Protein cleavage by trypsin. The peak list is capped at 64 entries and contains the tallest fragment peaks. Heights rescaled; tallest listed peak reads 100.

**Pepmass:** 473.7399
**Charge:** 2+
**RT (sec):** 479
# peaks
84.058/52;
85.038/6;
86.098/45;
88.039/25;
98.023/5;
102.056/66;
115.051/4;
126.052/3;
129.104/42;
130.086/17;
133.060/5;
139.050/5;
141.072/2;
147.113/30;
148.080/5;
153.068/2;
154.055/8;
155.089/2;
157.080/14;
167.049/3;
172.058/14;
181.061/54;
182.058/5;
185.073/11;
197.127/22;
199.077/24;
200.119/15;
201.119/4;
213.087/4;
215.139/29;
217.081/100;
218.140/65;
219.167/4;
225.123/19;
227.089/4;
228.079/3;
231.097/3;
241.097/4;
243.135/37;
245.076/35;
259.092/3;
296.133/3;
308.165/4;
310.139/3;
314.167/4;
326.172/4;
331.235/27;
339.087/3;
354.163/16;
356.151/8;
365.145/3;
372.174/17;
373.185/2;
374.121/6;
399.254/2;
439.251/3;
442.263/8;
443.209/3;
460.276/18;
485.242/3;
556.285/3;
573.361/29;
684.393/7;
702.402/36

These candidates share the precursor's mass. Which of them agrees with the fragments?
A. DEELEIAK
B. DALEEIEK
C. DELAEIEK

Answer: A
Compare the matched b and y ions: 7 for A, 1 for B and 3 for C.

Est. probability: 99%
Marked peaks:
  217.08 a2
  102.06 Imm-E
  86.10 Imm-L/I
  129.10 y1-18
  702.40 y6
  245.08 b2
  147.11 y1
  573.36 y5
  331.24 y3
  88.04 a1
  460.28 y4
  130.09 y1-17
  372.17 int(EEL)
  354.16 int(EEL-18)
  442.26 y4-18
  684.39 y6-18
  374.12 b3
  201.12 y2-17
  314.17 int(EIA)